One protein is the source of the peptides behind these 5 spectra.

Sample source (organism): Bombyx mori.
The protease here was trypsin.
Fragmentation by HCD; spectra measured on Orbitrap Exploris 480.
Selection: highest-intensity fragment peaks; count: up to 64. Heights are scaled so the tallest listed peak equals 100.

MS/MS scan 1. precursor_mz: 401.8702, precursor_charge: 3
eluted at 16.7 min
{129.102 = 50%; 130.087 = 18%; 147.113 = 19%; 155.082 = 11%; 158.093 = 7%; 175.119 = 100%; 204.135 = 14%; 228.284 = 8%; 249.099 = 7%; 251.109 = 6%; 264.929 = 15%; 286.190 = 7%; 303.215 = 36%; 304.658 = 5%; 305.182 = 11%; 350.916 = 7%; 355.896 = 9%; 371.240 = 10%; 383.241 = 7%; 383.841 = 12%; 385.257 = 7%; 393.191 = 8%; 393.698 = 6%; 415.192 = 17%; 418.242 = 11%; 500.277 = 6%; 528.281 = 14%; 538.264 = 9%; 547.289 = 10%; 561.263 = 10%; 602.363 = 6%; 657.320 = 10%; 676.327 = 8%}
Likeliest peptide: EREIEEDKR, probability 0.99
Annotation: y1-NH3 (158.09) | y1 (175.12) | y2-NH3 (286.19) | y2 (303.22) | b3 (415.19) | y3 (418.24) | b4 (528.28) | y4 (547.29) | b5 (657.32) | y5 (676.33)

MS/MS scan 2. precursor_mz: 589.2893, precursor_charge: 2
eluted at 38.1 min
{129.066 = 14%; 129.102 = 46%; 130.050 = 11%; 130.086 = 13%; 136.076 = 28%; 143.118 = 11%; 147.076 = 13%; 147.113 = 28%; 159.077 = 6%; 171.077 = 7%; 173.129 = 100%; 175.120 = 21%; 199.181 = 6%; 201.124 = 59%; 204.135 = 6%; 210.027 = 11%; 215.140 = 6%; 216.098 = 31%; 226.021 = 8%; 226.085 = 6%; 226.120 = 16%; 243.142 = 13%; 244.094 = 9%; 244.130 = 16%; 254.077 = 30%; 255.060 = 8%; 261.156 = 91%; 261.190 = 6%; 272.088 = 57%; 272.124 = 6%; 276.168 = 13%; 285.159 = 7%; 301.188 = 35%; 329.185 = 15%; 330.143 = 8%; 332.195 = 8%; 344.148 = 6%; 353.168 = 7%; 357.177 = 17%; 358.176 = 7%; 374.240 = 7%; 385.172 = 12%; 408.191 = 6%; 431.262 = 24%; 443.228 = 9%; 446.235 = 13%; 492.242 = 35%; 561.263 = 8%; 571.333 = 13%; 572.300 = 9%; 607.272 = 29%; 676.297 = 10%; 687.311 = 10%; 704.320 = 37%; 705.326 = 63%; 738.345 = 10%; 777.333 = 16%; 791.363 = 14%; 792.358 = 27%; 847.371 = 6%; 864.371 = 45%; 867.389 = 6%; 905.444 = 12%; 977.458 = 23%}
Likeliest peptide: SIISTDDNNAK, probability 0.95
Annotation: y1-H2O (129.10) | y1-NH3 (130.09) | y1 (147.11) | a2 (173.13) | b2 (201.12) | y3 (332.20) | y4 (446.24) | y5 (561.26) | y6 (676.30) | y7 (777.33) | y8 (864.37) | y9 (977.46)

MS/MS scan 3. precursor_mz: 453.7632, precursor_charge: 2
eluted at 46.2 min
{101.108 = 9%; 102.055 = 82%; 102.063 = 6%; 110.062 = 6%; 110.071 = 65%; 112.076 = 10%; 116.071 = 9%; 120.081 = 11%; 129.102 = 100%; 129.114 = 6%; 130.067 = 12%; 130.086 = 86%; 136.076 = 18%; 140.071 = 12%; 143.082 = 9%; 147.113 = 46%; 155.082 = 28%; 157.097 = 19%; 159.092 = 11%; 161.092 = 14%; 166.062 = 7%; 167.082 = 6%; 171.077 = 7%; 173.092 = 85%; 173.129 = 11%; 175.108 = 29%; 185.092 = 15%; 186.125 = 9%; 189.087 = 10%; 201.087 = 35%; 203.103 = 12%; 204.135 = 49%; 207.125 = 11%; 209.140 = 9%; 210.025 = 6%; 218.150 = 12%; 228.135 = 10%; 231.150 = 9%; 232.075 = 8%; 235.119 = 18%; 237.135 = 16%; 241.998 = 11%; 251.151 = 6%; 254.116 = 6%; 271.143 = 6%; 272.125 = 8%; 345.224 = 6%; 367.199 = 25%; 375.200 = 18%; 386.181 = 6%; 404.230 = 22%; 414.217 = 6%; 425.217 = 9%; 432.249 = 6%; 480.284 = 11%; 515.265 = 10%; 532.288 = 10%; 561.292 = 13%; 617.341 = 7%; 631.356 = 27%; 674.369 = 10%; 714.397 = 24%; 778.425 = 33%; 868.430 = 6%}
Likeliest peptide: KFVQWAK, probability 0.99
Annotation: a1 (101.11) | F immonium (120.08) | y1-H2O (129.10) | y1-NH3 (130.09) | y1 (147.11) | W immonium (159.09) | y2 (218.15) | internal FVQ (375.20) | internal QWA (386.18) | y3 (404.23) | internal VQW (414.22) | y4-NH3 (515.27) | y4 (532.29) | y5 (631.36) | y6 (778.43)

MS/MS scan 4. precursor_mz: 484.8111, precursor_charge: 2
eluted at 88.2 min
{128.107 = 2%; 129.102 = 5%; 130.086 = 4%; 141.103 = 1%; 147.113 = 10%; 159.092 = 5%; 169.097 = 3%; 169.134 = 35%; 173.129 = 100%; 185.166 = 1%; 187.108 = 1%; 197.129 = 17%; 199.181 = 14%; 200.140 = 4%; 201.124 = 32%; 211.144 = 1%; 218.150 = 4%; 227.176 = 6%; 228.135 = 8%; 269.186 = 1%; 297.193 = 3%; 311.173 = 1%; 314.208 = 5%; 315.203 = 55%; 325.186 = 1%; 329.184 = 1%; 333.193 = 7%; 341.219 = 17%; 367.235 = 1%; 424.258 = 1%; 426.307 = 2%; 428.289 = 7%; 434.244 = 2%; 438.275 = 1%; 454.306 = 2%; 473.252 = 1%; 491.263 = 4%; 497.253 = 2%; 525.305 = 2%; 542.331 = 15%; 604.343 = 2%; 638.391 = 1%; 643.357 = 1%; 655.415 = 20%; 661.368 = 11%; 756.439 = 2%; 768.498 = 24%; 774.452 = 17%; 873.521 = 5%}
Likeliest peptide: SLLINLPAK, probability 0.99
Annotation: y1-H2O (129.10) | y1-NH3 (130.09) | internal PA-CO (141.10) | y1 (147.11) | internal PA (169.10) | a2 (173.13) | internal LL-CO (199.18) | y2-H2O (200.14) | b2 (201.12) | internal LP (211.14) | y2 (218.15) | internal LL (227.18) | internal IN (228.14) | y3-H2O (297.19) | b3 (314.21) | y3 (315.20) | internal NLP (325.19) | internal LIN (341.22) | y4 (428.29) | internal INLP (438.28) | internal LLIN (454.31) | y5-NH3 (525.31) | y5 (542.33) | y6-NH3 (638.39) | y6 (655.42) | y7 (768.50)

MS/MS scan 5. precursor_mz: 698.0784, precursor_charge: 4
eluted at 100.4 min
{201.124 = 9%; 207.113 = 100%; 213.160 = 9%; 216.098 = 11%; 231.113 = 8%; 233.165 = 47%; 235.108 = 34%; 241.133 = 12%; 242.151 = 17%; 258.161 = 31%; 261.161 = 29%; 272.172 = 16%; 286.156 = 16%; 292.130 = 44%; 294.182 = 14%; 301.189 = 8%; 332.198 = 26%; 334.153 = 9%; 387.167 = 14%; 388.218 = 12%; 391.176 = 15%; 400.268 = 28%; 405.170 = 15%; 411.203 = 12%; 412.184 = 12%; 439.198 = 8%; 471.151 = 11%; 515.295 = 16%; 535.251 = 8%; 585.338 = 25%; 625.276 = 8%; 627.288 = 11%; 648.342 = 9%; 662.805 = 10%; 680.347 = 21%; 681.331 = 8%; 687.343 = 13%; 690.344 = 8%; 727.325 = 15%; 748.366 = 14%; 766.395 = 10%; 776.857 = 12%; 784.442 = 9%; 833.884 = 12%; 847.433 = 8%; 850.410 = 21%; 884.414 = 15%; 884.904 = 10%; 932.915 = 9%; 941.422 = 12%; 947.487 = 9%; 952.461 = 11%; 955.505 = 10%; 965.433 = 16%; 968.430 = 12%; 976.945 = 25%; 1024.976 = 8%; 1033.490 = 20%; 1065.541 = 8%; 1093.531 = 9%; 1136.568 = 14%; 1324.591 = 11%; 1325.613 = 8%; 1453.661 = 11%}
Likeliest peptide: SFGFWVLANTNVEAC(cam)KDYGDDKPR, probability 0.99
Annotation: a2 (207.11) | internal VL (213.16) | internal NT (216.10) | b2 (235.11) | internal WV-CO (258.16) | y2 (272.17) | internal WV (286.16) | b3 (292.13) | internal FW (334.15) | internal GFW (391.18) | y3 (400.27) | a4 (411.20) | b4 (439.20) | y4 (515.30) | b5 (625.28) | y10++ (627.29) | y11++ (662.81) | y6 (687.34) | y12++ (727.33) | y13++ (776.86) | y14++ (833.88) | y7 (850.41) | y15++ (884.41) | y16-NH3++ (932.92) | y16++ (941.42) | y8 (965.43) | y17-NH3++ (968.43) | y17++ (976.95) | y18-NH3++ (1024.98) | y18++ (1033.49) | y9 (1093.53) | y11 (1324.59) | y12 (1453.66)

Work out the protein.
Heparanase (A0A8R1WL61).

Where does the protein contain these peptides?
KFVQWAK (111-117), SLLINLPAK (419-427), SFGFWVLANTNVEACKDYGDDKPR (428-451), SIISTDDNNAK (467-477), EREIEEDKR (516-524).

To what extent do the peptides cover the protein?
Of 698 residues, they cover 60 (9%).